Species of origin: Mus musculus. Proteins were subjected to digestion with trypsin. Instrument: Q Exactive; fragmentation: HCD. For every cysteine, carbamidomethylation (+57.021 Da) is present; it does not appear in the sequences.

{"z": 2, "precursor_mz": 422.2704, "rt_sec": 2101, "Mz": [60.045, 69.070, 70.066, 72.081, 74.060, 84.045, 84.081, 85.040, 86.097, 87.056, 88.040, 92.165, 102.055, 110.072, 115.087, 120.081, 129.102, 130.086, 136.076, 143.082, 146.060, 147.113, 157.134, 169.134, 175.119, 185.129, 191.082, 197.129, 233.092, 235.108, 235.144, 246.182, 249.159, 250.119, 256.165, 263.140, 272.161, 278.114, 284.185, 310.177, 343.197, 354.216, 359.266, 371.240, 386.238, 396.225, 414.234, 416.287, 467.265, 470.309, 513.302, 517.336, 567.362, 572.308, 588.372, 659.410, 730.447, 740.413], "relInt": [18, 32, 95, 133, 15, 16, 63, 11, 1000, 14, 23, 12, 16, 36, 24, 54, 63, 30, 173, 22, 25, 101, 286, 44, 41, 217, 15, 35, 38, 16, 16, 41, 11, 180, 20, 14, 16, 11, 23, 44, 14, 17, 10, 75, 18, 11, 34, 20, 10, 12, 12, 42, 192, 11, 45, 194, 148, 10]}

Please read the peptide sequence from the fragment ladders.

Charge 2+ and m/z 422.2704 put the neutral mass of the precursor at 842.526 Da.

The y-ion series, read from the C-terminus, with a start of 19.018 (water plus a proton):
y1 147.113: +128.095 = K
y2 246.182: +99.069 = V
y3 359.266: +113.084 = L/I
y4 416.287: +57.021 = G
y5 517.336: +101.049 = T
y6 588.372: +71.036 = A
y7 659.410: +71.038 = A
y8 730.447: +71.037 = A
Gap between the last y ion and the whole peptide (MH+): 113.09 = L/I

Starting from a proton (1.007), the b series reads from the N-terminus:
b2 185.129: +184.122 = tentatively A + L/I, order unknown
b3 256.165: +71.036 = A

The peptide comes out as IAAATGLVK, calculated mass 842.523 Da. These steps cannot tell L from I.

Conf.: almost certain
Peak identities:
  147.113 y1
  246.182 y2
  359.266 y3
  416.287 y4
  517.336 y5
  588.372 y6
  659.410 y7
  730.447 y8
  185.129 b2
  256.165 b3
  129.102 y1-H2O
  130.086 y1-NH3
  467.265 b6-H2O
  157.134 a2
  115.087 int AA-CO
  143.082 int AA
  272.161 int TGL
  343.197 int ATGL
  72.081 V immonium
  74.060 T immonium
  84.081 K-NH3 immonium
  86.097 L/I immonium